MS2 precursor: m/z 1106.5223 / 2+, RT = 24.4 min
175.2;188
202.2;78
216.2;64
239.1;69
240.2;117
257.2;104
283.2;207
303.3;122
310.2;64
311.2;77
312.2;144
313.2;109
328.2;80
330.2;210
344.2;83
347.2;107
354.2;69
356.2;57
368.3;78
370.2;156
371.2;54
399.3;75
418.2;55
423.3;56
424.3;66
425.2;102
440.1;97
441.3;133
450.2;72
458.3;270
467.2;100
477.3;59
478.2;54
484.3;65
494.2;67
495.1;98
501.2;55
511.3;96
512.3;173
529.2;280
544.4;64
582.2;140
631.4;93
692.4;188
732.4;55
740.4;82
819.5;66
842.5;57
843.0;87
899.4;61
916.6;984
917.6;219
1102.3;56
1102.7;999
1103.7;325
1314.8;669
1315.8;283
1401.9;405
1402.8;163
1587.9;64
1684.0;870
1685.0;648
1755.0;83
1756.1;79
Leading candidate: NSQQAPGQSPDWPSTSQIQR
Reliability: high, 99%
Explained intensity: 75%
Cleavages seen: 14 of 19
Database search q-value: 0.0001
Taxon: Apis mellifera
Measured neutral mass: 2211.030 Da
Interpreted peaks:
175.2;188 y(1)
202.2;78 b(2)
216.2;64 none
239.1;69 none
240.2;117 none
257.2;104 none
283.2;207 none
303.3;122 y(2)
310.2;64 none
311.2;77 none
312.2;144 b(3)-H2O
313.2;109 none
328.2;80 none
330.2;210 b(3)
344.2;83 none
347.2;107 none
354.2;69 none
356.2;57 none
368.3;78 none
370.2;156 none
371.2;54 none
399.3;75 y(3)-NH3
418.2;55 none
423.3;56 none
424.3;66 none
425.2;102 none
440.1;97 b(4)-H2O
441.3;133 b(4)-NH3
450.2;72 none
458.3;270 b(4)
467.2;100 none
477.3;59 none
478.2;54 none
484.3;65 none
494.2;67 none
495.1;98 none
501.2;55 a(5)
511.3;96 b(5)-H2O
512.3;173 b(5)-NH3
529.2;280 b(5)
544.4;64 y(4)
582.2;140 none
631.4;93 y(5)
692.4;188 y(12)-H2O(2+)
732.4;55 y(6)
740.4;82 none
819.5;66 y(7)
842.5;57 y(15)(2+)
843.0;87 none
899.4;61 y(8)-NH3
916.6;984 y(8)
917.6;219 y(8) 13C
1102.3;56 none
1102.7;999 y(9)
1103.7;325 y(9) 13C
1314.8;669 y(11)
1315.8;283 y(11) 13C
1401.9;405 y(12)
1402.8;163 y(12) 13C
1587.9;64 none
1684.0;870 y(15)
1685.0;648 y(15) 13C
1755.0;83 y(16)
1756.1;79 y(16) 13C

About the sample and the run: Material from Apis mellifera was analysed. Sample conditions: material: hemocytes; extract: cell-surface tryptic shaving peptides. Peptides were generated by digestion with trypsin. Instrument used: Orbitrap Exploris 240. Fragmentation used: HCD. MS2 resolution: low (0.5 m/z tolerance).